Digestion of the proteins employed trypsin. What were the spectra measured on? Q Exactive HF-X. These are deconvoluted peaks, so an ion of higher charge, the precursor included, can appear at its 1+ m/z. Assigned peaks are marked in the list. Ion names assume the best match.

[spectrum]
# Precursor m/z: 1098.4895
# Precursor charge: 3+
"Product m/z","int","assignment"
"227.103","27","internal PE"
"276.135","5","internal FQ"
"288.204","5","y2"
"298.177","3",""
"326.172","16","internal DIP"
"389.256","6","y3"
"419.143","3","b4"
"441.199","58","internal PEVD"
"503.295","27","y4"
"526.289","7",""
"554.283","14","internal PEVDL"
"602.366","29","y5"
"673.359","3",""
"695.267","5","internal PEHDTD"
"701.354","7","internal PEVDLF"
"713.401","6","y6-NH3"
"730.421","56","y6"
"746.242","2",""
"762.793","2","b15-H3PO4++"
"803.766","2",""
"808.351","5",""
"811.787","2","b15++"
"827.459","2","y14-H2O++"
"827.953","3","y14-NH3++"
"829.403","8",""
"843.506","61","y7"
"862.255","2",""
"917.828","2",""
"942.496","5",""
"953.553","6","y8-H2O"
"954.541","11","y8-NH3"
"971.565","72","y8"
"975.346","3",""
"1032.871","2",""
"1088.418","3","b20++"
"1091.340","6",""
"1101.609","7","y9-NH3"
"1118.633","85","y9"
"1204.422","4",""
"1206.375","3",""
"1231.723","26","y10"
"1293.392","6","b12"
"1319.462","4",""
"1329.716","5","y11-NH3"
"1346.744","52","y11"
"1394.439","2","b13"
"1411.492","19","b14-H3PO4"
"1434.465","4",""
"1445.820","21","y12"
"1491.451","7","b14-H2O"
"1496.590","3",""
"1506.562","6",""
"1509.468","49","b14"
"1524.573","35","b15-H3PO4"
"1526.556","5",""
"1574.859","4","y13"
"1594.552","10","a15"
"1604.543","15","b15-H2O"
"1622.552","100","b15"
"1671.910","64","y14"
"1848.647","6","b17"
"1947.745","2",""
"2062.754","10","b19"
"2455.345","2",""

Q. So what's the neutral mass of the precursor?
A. Result 3292.447 Da; calc: (m/z − 1.00728) × 3.

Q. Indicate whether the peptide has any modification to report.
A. Yes. The peptide carries the following: phosphorylation on S8.

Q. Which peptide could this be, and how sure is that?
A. TSDDGGDS[Phospho]PEHDTDIPEVDLFQLQVNTLR - 95%

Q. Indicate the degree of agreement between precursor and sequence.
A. theoretical_mz=1098.4876; error=+1.8 ppm.

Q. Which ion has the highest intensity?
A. It is b15 at m/z 1622.552: the first 15 residues (TSDDGGDSPEHDTDI), charge 1+.